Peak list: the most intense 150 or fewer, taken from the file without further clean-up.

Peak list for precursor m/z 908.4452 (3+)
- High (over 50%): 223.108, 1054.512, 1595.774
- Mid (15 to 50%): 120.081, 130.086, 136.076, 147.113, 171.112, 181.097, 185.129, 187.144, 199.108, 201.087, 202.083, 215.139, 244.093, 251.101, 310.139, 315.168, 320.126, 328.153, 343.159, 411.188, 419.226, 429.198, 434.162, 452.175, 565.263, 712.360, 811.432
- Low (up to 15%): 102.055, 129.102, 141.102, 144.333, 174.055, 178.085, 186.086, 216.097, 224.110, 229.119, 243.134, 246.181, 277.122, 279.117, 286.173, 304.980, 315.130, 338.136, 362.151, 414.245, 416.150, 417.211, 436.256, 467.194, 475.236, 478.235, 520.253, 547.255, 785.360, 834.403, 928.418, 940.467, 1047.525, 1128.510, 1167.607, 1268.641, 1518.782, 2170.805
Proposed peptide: SYSNIFMTLAPTETINEVFEW(+3.99)VK
Confidence: 90%
Elemental formula: C125H187N27O39S; Precursor error: -2.3 ppm; Share of listed intensity explained: 80%; Bonds covered: 14 of 22; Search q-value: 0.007; Organism: Bacillus subtilis; Measured neutral mass: 2722.314 Da
Peak annotations:
- imm(E), 102.06
- imm(F), 120.08
- y1-H2O+, 129.10
- y1-NH3+, 130.09
- imm(Y), 136.08
- y1+, 147.11
- int(PT-CO), 171.11
- int(PT-H2O), 181.10
- int(LA), 185.13
- int(TL-CO), 187.14
- int(PT), 199.11
- int(SN), 202.08
- int(TL), 215.14
- int(NE-CO), 216.10
- a2+, 223.11
- a2+ 13C, 224.11
- int(EV), 229.12
- int(NE), 244.09
- y2+, 246.18
- b2+, 251.10
- int(FM), 279.12
- int(TLA), 286.17
- a3+, 310.14
- int(SNI), 315.17
- b3-H2O+, 320.13
- b3+, 338.14
- int(NEV), 343.16
- y3-NH3+, 419.23
- int(PTET), 429.20
- b4-H2O+, 434.16
- y3+, 436.26
- b4+, 452.18
- b5-H2O+, 547.26
- b5+, 565.26
- y5+, 712.36
- y6+, 811.43
- y7+, 940.47
- y8+, 1054.51
- y9+, 1167.61
- y10+, 1268.64
- y13+, 1595.77

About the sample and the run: The sample material stems from Bacillus subtilis subsp. subtilis str. 168. Conditions of this sample: strain: 168. Peptides were generated by digestion with trypsin. Instrument: Q Exactive.